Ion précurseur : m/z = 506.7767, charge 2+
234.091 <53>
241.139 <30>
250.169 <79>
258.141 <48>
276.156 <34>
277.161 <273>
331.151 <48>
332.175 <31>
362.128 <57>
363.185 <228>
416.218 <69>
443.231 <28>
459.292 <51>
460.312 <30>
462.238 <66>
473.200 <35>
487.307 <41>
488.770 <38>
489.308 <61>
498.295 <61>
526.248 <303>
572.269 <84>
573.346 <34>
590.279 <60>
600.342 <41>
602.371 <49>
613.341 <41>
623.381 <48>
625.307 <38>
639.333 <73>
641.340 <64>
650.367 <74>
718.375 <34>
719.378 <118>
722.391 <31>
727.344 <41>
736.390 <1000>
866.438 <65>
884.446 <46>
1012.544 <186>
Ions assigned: 276.156 = y(2) | 363.185 = y(3) | 526.248 = y(4) | 639.333 = y(5) | 736.390 = y(6) | 277.161 = b(2) | 487.307 = b(4) | 650.367 = b(5) | 866.438 = b(7) | 258.141 = y(2)-H2O | 718.375 = y(6)-H2O | 719.378 = b(6)-H2O | 1012.544 = precursor | 590.279 = int. PIYSE
Top hit: (+26)-HLPIYSEK
Conf.: 80%
Neutral mass: 1011.539 Da

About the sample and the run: Organism: Homo sapiens. Enzyme: trypsin. Instrument of acquisition: timsTOF Pro. Where isotope peaks gave a fragment's charge, it was converted to its singly charged m/z.